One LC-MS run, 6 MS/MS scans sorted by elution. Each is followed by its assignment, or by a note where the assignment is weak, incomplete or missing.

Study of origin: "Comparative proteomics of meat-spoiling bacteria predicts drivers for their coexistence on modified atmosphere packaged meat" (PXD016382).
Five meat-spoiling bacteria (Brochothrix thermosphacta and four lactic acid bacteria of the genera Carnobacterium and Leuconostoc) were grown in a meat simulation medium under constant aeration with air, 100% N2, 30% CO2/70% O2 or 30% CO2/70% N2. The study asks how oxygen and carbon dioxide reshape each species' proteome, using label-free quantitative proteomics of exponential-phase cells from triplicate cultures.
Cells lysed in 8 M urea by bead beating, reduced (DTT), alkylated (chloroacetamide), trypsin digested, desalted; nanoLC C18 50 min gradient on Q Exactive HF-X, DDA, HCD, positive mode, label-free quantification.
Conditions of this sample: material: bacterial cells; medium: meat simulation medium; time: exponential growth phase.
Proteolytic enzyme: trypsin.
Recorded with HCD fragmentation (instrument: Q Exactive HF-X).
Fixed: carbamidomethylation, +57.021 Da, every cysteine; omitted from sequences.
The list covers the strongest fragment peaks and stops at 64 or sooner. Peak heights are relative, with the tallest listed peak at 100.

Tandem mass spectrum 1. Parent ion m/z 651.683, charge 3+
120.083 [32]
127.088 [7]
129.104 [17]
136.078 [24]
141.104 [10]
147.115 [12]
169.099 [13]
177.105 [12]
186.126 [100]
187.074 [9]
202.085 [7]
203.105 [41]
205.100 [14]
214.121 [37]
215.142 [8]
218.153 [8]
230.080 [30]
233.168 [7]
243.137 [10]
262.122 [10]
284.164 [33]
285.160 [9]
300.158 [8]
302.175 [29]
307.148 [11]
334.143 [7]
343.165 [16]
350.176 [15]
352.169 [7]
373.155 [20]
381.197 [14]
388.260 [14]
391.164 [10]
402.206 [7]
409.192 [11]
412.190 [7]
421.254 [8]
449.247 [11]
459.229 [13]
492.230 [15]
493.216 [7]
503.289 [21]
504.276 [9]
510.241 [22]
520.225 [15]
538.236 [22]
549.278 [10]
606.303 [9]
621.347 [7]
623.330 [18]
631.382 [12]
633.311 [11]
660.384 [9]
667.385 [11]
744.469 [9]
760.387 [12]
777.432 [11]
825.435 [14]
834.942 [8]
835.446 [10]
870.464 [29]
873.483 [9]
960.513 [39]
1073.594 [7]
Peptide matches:
1. NVADGYAQNYLIKN(deam)GLAK [99%]
Peak annotations:
- y1-H2O, 129.104
- immonium Y, 136.078
- y1, 147.115
- a2, 186.126
- b2, 214.121
- y2, 218.153
- b3, 285.160
- VADG internal, 343.165
- y4, 388.260
- y5, 503.289
- y6, 631.382
- y12++, 667.385
- y7, 744.469
- y14++, 777.432
- y15++, 834.942
- y15++ isotope, 835.446
- y16++, 870.464

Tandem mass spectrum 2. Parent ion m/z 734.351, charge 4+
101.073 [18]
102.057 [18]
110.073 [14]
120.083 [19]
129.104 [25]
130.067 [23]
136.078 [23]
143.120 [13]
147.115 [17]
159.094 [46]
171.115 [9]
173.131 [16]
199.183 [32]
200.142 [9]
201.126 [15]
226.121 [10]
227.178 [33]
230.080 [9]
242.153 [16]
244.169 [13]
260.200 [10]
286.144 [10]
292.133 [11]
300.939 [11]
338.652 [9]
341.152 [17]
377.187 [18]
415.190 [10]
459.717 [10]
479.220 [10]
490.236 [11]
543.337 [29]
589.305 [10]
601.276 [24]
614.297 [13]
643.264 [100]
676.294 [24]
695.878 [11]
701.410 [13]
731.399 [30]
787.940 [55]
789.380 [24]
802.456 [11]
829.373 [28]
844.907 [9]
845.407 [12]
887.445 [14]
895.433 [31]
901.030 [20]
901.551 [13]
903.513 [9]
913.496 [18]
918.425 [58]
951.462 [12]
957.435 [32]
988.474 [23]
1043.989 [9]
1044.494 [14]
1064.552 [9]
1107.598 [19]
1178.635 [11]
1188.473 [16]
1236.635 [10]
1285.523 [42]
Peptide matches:
1. DNNRTPMQWTDEEHAGFTTGTPWLK via the M+2 peak [99%]
Peak annotations:
- immonium Q, 101.073
- immonium E, 102.057
- immonium H, 110.073
- immonium F, 120.083
- y1-H2O, 129.104
- y1, 147.115
- immonium W, 159.094
- b2, 230.080
- y2, 260.200
- b5-H2O++, 292.133
- b6-NH3++, 341.152
- AGFT internal, 377.187
- b7++, 415.190
- b8++, 479.220
- y4, 543.337
- b5, 601.276
- y6, 701.410
- y7, 802.456
- b7, 829.373
- y15++, 844.907
- y15++ isotope, 845.407
- y16++, 895.433
- y8, 903.513
- b8, 957.435
- y17++, 988.474
- y18-NH3++, 1043.989
- y18-NH3++ isotope, 1044.494
- y10, 1107.598
- y11, 1178.635

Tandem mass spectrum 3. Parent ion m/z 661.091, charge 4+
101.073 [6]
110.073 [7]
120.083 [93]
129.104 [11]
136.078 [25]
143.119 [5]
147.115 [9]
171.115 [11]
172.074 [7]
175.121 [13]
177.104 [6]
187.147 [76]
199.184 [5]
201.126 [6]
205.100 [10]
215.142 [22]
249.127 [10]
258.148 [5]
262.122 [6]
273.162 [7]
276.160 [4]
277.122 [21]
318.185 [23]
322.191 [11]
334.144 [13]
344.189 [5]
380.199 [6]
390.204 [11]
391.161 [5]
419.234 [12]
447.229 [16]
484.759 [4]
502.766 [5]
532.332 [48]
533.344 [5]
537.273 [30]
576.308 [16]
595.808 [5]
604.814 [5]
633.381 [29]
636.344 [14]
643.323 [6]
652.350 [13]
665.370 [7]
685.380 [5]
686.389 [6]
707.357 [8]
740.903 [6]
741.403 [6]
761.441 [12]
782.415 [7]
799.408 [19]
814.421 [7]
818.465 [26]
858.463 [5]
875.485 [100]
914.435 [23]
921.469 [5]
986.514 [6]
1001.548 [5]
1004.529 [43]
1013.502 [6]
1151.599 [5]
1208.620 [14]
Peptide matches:
1. TIELHALTKPDFNM(ox)VDYVFNEK via the M+1 peak [50%]
2. TIEIHALTKPDFNM(ox)VDYVFNEK via the M+1 peak [50%]
Peak annotations for the leading candidate:
- immonium H, 110.073
- immonium F, 120.083
- y1-H2O, 129.104
- immonium Y, 136.078
- y1, 147.115
- a2, 187.147
- b2, 215.142
- y2-H2O, 258.148
- y2, 276.160
- LHA internal, 322.191
- b3, 344.189
- ELH internal, 380.199
- y3, 390.204
- y4, 537.273
- b15+++, 576.308
- y5, 636.344
- b6, 665.370
- b13++, 740.903
- b13++ isotope, 741.403
- y6, 799.408
- b14++, 814.421
- y7, 914.435
- b16++, 921.469
- y8, 1013.502

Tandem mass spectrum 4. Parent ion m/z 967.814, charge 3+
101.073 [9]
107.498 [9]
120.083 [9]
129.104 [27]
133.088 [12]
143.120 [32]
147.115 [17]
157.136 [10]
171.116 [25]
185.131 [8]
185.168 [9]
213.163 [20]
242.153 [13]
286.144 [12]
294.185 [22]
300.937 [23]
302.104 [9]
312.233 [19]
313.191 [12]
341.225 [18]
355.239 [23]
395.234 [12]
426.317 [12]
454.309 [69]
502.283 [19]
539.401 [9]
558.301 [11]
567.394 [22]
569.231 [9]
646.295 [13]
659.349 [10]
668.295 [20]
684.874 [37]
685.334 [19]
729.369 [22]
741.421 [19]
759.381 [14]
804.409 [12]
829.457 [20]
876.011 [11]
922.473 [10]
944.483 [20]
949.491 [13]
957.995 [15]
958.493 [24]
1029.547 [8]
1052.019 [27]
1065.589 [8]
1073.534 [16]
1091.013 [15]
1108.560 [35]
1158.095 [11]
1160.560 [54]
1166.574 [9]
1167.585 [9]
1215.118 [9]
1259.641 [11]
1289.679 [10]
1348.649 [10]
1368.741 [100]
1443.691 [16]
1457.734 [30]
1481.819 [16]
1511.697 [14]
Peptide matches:
1. GLDGENVLGMAKEEPTVSEDGLTYTFK via the M+1 peak [99%]
Peak annotations:
- immonium F, 120.083
- y1-H2O, 129.104
- a2, 143.120
- y1, 147.115
- b2, 171.116
- b3, 286.144
- y2, 294.185
- DGE internal, 302.104
- y3, 395.234
- y4, 558.301
- b6-NH3, 569.231
- y5, 659.349
- b7-NH3, 668.295
- b7, 685.334
- y13++, 729.369
- y7, 829.457
- y16++, 922.473
- y8, 944.483
- y17++, 957.995
- y17++ isotope, 958.493
- y19++, 1052.019
- y9, 1073.534
- y20++, 1108.560
- y21++, 1158.095
- y10, 1160.560
- y22++, 1215.118
- y11, 1259.641
- b14, 1443.691
- y13, 1457.734

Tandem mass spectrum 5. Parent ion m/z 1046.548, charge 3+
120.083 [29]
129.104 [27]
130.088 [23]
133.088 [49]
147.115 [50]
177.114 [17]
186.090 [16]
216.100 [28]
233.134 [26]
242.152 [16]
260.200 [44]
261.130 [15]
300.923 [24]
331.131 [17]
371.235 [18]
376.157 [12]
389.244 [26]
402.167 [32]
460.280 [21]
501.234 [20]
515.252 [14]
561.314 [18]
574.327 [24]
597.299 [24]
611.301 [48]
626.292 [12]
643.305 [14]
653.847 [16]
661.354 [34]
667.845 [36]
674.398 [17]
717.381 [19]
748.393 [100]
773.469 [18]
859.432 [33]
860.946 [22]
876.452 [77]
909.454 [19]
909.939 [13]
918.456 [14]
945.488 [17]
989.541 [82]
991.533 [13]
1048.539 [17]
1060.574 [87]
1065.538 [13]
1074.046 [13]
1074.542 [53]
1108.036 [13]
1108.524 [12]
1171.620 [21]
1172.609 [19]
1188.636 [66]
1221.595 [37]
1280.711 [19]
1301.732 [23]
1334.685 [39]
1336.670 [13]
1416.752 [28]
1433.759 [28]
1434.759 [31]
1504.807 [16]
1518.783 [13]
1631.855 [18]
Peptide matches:
1. M(ox)IDEGVKGVEFIVANTDIQALQSSNAEIK via the M+2 peak [90%]
2. M(ox)IDEGVKGVEFIVAN(deam)TDIQALQSSNAEIK via the M+1 peak [10%]
Peak annotations for the leading candidate:
- immonium F, 120.083
- y1-H2O, 129.104
- y1-NH3, 130.088
- y1, 147.115
- AN internal, 186.090
- NT internal, 216.100
- a2, 233.134
- IQ internal, 242.152
- y2, 260.200
- b2, 261.130
- NTD internal, 331.131
- y3-H2O, 371.235
- b3, 376.157
- y3, 389.244
- ANTD internal, 402.167
- y4, 460.280
- y5, 574.327
- b6-CH4SO, 597.299
- b11++, 611.301
- y6, 661.354
- b12++, 667.845
- b13++, 717.381
- y7, 748.393
- y8-NH3, 859.432
- y8, 876.452
- b17-NH3++, 909.454
- b9, 945.488
- y9, 989.541
- y10, 1060.574
- b20-NH3++, 1065.538
- b20++, 1074.046
- b20++ isotope, 1074.542
- y11-NH3, 1171.620
- y11, 1188.636
- b11, 1221.595
- y12, 1301.732
- b12, 1334.685
- y13, 1416.752
- b13, 1433.759
- b13 isotope, 1434.759
- b14, 1504.807
- y15, 1631.855

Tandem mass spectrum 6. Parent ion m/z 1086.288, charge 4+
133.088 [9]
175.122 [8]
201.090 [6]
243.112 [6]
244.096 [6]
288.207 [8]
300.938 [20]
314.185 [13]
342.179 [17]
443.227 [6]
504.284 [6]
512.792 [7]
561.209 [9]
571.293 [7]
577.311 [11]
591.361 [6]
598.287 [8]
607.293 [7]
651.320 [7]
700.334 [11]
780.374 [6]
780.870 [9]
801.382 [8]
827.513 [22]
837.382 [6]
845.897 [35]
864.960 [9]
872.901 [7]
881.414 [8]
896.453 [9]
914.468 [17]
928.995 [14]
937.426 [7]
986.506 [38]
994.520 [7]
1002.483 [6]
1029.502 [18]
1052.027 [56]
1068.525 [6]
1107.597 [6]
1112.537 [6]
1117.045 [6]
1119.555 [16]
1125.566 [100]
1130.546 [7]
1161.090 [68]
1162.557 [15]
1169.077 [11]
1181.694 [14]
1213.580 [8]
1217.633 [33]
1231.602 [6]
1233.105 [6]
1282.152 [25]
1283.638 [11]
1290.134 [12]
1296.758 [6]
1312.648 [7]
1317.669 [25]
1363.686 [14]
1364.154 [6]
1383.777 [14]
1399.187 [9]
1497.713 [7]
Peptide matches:
1. GQGVTQETLDTTVDNM(ox)AELAFMDQCTTANPKEPLISELR via the M+2 peak [99%]
Peak annotations:
- y1, 175.122
- AE internal, 201.090
- b3, 243.112
- DQ internal, 244.096
- y2, 288.207
- a4, 314.185
- b4, 342.179
- b5, 443.227
- y4, 504.284
- b6, 571.293
- y10++, 591.361
- b7, 700.334
- b8, 801.382
- y7, 827.513
- y15++, 864.960
- b9-H2O, 896.453
- b9, 914.468
- y16++, 928.995
- y17++, 986.506
- b10, 1029.502
- y18++, 1052.027
- b11-H2O, 1112.537
- y19-NH3++, 1117.045
- y19++, 1125.566
- b11, 1130.546
- y20++, 1161.090
- y10, 1181.694
- b12-H2O, 1213.580
- y21++, 1217.633
- b12, 1231.602
- y22++, 1282.152
- b13-H2O, 1312.648
- y23++, 1317.669